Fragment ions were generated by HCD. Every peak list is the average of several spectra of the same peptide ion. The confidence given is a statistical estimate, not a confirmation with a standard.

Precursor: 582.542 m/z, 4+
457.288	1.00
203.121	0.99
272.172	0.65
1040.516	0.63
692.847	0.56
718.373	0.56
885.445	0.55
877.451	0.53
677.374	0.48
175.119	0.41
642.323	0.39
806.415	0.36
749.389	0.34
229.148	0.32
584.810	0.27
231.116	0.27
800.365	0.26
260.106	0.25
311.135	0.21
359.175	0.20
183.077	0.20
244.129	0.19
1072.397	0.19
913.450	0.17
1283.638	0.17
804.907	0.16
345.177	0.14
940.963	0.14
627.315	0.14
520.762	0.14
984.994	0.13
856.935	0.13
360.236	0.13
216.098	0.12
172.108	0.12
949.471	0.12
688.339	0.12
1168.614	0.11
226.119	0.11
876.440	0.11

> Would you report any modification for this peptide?
Yes, it is modified: deamidation on N11.

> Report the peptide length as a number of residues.
The peptide has 21 residues.

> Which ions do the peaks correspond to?
y3-NH3²⁺ 172.108
y1 175.119
a2 203.121
int. SQ 216.098
y4²⁺ 229.148
b2 231.116
int. N(+0.98)K 244.129
int. MQ 260.106
int. TN(+0.98)K 345.177
b3 359.175
y3 360.236
y4 457.288
y9²⁺ 520.762
y10²⁺ 584.810
y11²⁺ 642.323
y6 677.374
y12²⁺ 692.847
y13²⁺ 749.389
y14-NH3²⁺ 804.907
y7 806.415
y15²⁺ 856.935
y16-H2O²⁺ 876.440
y8 877.451
y16²⁺ 885.445
y17-NH3²⁺ 940.963
y17²⁺ 949.471
y18²⁺ 984.994
y9 1040.516
y10 1168.614
y11 1283.638

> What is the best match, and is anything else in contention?
VMQAQGSQLTN(+0.98)KYAEGYPGKR
P(correct): 99%
Next best: -

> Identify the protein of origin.
Serine hydroxymethyltransferase (glyA, P0A825), residues 43 to 63.

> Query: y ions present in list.
y1, y3, y4, y6, y7, y8, y9, y10, y11, y12, y13, y15, y16, y17 and y18.